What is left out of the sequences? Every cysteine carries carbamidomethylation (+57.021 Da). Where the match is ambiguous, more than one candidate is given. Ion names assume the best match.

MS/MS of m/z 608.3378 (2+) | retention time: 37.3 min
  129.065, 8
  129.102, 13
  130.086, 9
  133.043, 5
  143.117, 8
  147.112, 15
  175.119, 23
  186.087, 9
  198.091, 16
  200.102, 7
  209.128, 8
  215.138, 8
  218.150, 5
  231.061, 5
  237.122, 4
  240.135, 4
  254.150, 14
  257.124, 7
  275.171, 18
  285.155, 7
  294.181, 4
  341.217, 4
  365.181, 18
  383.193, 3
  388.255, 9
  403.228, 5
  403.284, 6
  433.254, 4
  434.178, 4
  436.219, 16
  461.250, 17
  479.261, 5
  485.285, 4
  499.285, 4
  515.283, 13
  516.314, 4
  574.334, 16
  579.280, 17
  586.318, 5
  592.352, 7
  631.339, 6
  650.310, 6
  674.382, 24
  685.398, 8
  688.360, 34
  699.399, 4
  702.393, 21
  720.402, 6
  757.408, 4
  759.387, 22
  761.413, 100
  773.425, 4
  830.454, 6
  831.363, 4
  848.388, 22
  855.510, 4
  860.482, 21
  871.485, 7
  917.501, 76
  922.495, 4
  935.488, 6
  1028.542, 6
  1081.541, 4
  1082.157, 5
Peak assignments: 143.117 is a2 | 175.119 is y1 | 257.124 is internal-AQG | 285.155 is internal-QGV | 403.228 is y3 | 499.285 is y4-NH3 | 516.314 is y4 | 674.382 is y6 | 761.413 is y7 | 860.482 is y8 | 917.501 is y9 | 1028.542 is y10-NH3
Peptide call: VAQGVSGTIIDR
Probability: 99%
Alternatives: none found
PTMs: none
Molecular formula: C51H90N16O18
Monoisotopic mass: 1214.6619 Da
Share of listed intensity explained: 37%
Backbone bonds with an ion: 7 of 11
Stretches of unproven order: V1-Q3, G7-T8, I10-D11

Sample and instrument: Sample source (organism): Schistosoma mansoni. Conditions of this sample: material: esophageal fragment of adult worm; time: adult, 45 days after mouse infection. Proteolysis was carried out with trypsin. The instrument was Q Exactive HF.